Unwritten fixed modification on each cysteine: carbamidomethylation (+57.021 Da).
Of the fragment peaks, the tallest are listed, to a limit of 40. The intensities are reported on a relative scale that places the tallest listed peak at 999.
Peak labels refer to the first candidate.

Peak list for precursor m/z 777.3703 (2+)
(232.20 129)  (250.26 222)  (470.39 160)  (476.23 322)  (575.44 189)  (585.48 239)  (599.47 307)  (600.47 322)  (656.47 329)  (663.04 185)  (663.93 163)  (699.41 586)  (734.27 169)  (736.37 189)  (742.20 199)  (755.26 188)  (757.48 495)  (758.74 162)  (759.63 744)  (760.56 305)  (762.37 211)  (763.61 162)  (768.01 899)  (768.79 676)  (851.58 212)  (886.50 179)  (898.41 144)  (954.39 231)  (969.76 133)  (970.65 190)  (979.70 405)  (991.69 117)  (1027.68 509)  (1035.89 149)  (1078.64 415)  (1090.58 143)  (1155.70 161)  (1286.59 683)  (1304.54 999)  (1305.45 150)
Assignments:
232.20,y2-H2O
250.26,y2
476.23,b3
575.44,b4 or y5-NH3
736.37,y7
768.01,p-H2O^2
851.58,y8
979.70,y9
1078.64,y10
1090.58,b9
1286.59,b11-H2O
1304.54,b11
1305.45,b11 M+1
Rank 1: CWEVQDSGQTIPK(+6) (99%)
Mods: a heavy SILAC label on K13
Formula: C60[13C]6H102N18O23S
Calculated mass: 1552.7287 Da
Intensity explained: 40%
Cleavages seen: 6 of 12
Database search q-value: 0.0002
Observed mass: 1552.726 Da

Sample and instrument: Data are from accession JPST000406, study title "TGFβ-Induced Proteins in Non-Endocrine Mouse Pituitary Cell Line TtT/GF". The origin of the sample is Mus musculus. Experimental condition: strain: TtT/GF; material: cultured cells; silac mix: vehicle (light) and SB431542 TGFβ receptor I inhibitor (heavy); fraction: fraction 4. Proteins were subjected to digestion with trypsin. Acquired on LTQ Orbitrap. Fragment m/z values are accurate only to about 0.5.